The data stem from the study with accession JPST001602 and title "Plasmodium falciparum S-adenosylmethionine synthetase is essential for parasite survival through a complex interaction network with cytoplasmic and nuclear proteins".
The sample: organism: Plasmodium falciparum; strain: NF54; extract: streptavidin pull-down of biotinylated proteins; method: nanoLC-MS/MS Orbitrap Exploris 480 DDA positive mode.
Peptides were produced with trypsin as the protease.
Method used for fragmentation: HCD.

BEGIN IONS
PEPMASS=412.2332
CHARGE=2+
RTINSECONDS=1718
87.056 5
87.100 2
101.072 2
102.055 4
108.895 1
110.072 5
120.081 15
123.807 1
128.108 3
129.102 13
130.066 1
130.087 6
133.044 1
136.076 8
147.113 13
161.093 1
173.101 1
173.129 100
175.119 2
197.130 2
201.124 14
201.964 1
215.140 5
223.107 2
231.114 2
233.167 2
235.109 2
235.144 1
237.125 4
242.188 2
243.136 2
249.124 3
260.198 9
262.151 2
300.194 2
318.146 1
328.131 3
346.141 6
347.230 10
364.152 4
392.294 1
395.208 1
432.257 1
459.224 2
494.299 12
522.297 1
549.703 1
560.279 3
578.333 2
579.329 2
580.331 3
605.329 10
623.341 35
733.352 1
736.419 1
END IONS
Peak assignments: a(2) at 173.13, y(5) at 623.34, imm F at 120.08, b(2) at 201.12, y(1) at 147.11, y(1)-H2O at 129.10, y(4) at 494.30, y(3) at 347.23, y(5)-H2O at 605.33, y(2) at 260.20, y(1)-NH3 at 130.09, int(EFS-H2O) at 346.14, int(LE-CO) at 215.14, int(EFS) at 364.15, imm E at 102.06, y(2)-H2O at 242.19, b(4)-H2O at 459.22, int(LE) at 243.14, int(FS) at 235.11, y(6) at 736.42
Possible peptides:
- SLEFSLK [99%]
Modified residues: none
Calculated mass: 822.4487 Da
Share of listed intensity explained: 78%
Cleavages seen: 6 of 6
Neutral mass: 822.452 Da